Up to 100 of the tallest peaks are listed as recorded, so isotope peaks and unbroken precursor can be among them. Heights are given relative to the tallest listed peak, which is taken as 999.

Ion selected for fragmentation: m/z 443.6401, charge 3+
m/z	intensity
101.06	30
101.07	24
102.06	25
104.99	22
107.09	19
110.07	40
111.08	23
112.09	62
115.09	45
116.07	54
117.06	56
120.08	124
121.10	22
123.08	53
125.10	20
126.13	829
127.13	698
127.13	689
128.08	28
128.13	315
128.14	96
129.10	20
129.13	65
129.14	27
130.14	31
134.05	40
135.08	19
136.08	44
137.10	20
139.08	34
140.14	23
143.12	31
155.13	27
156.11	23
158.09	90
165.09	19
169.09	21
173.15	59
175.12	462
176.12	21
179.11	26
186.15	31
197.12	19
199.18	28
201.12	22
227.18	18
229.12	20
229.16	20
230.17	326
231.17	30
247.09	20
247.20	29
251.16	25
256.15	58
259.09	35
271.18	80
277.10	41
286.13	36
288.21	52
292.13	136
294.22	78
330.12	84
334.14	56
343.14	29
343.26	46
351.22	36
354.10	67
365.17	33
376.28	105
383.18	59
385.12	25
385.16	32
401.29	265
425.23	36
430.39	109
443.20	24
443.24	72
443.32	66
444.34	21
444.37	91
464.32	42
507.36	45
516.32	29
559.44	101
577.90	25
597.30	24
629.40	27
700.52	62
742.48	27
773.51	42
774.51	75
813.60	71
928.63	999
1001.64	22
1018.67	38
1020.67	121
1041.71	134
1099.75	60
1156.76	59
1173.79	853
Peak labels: {"175.12": "y1", "288.21": "y2", "401.29": "y3", "516.32": "y4", "629.40": "y5", "742.48": "y6", "294.22": "b1++", "700.52": "b2", "813.60": "b3", "928.63": "b4", "1041.71": "b5", "577.90": "b6++", "158.09": "y1-NH3", "271.18": "y2-NH3", "559.44": "a1", "112.09": "Imm-R-NH3", "230.17": "intact tag", "126.13": "reporter ion", "127.13": "reporter ion", "127.13": "reporter ion", "128.13": "reporter ion", "128.14": "reporter ion", "129.13": "reporter ion", "129.14": "reporter ion", "130.14": "reporter ion", "176.12": "y1 M+1", "231.17": "intact tag M+1"}
Best candidate: [TMT6plex]-K[TMT6plex]LLDILR 0.90; or [TMT6plex]-K[TMT6plex]LLDLLR 0.05
Modifications: a TMT 6/10/11-plex tag on the N-terminus and a TMT 6/10/11-plex tag on K1 | Calculated monoisotopic mass: 1327.8957 Da | Precursor mass error: +2.1 ppm | Cleavages seen: 6 of 6

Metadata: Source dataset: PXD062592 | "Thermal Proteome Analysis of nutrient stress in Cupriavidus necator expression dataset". Organism: Cupriavidus necator H16. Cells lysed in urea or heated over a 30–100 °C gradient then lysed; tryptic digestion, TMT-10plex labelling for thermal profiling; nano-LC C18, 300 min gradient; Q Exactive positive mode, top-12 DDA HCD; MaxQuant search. Experimental condition: strain: H16; material: cells. Protease used: trypsin. Analysis was carried out on Q Exactive. Multiply charged fragments may be listed at their singly charged m/z, since the data were charge-deconvoluted.